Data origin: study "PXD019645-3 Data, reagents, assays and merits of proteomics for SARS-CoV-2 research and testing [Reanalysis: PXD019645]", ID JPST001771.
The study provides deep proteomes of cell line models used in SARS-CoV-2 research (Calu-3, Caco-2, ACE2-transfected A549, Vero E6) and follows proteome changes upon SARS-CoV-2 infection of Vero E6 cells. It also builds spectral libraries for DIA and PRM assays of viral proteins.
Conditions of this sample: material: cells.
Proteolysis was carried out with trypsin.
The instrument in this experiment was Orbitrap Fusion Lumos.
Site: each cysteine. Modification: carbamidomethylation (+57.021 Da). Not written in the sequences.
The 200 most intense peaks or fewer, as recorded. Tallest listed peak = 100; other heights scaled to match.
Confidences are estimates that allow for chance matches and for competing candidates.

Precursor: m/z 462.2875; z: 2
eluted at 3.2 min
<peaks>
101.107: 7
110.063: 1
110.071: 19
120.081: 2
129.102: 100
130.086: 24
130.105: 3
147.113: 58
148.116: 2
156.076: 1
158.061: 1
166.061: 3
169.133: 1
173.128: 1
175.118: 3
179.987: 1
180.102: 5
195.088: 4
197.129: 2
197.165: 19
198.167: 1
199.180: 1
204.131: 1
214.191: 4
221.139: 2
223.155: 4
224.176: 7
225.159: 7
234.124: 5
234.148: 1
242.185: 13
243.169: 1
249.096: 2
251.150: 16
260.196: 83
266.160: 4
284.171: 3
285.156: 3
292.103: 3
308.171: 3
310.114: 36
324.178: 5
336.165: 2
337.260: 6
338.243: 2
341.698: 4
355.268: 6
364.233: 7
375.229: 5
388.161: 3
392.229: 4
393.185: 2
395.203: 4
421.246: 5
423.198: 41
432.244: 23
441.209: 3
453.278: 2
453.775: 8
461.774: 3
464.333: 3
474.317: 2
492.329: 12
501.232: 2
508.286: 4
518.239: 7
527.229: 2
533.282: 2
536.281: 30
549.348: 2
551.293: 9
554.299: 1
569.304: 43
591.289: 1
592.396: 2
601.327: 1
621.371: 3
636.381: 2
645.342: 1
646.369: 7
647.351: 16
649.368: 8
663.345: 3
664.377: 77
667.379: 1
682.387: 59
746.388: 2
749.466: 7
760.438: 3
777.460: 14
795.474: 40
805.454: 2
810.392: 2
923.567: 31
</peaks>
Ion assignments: 147.113 [y1], 260.196 [y2], 432.244 [y4], 569.304 [y5], 285.156 [y5(2+)], 682.387 [y6], 341.698 [y6(2+)], 795.474 [y7], 242.185 [b2], 355.268 [b3], 492.329 [b4], 549.348 [b5], 664.377 [b6], 777.460 [b7], 129.102 [y1-18], 130.086 [y1-17], 243.169 [y2-17], 551.293 [y5-18], 224.176 [b2-18], 225.159 [b2-17], 337.260 [b3-18], 338.243 [b3-17], 474.317 [b4-18], 646.369 [b6-18], 647.351 [b6-17], 324.178 [b6-17(2+)], 760.438 [b7-17], 101.107 [a1], 214.191 [a2], 464.333 [a4], 636.381 [a6], 749.466 [a7], 453.278 [precursor-18(2+)], 453.775 [precursor-17(2+)], 923.567 [precursor], 195.088 [internal HG], 223.155 [internal LH-28], 251.150 [internal LH], 308.171 [internal LHG], 310.114 [internal HGD], 364.233 [internal LLH], 423.198 [internal LHGD], 110.071 [imm. H], 130.105 [y1-18 isotope], 148.116 [y1 isotope]
Ranked matches: {"KLLHGDIK": 0.99}
Modified residues: none; Chemical formula: C42H74N12O11; Calculated mass: 922.5600 Da; Precursor error: +0.5 ppm; Explained intensity: 83%; Bond coverage: 7 of 7